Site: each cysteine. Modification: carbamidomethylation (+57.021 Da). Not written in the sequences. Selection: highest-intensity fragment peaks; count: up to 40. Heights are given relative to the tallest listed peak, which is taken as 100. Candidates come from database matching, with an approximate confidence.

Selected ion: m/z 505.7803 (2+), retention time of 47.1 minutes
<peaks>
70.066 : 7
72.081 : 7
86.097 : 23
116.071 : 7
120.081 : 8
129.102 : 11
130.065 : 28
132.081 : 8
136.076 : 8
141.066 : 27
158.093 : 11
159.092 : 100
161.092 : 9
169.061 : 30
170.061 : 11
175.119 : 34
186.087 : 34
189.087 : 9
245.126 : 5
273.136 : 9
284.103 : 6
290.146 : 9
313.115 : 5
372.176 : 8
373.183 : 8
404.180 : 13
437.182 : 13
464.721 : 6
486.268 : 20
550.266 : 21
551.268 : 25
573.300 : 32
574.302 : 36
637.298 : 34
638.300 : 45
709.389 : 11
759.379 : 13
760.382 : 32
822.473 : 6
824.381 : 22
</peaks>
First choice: STLTEGFKK
Estimated confidence: possible
Measured neutral mass: 1009.546 Da
Marked peaks: 86.097 is imm(L/I), 120.081 is imm(F), 129.102 is y(1)-H2O, 161.092 is a(2), 189.087 is b(2), 709.389 is y(6), 822.473 is y(7)

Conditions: The origin of the sample is Segatella baroniae B14. Experimental condition: strain: B14; material: cells; medium: M2-B. Protein digestion was performed with trypsin. Instrument used: Q Exactive HF. Fragmentation used: HCD.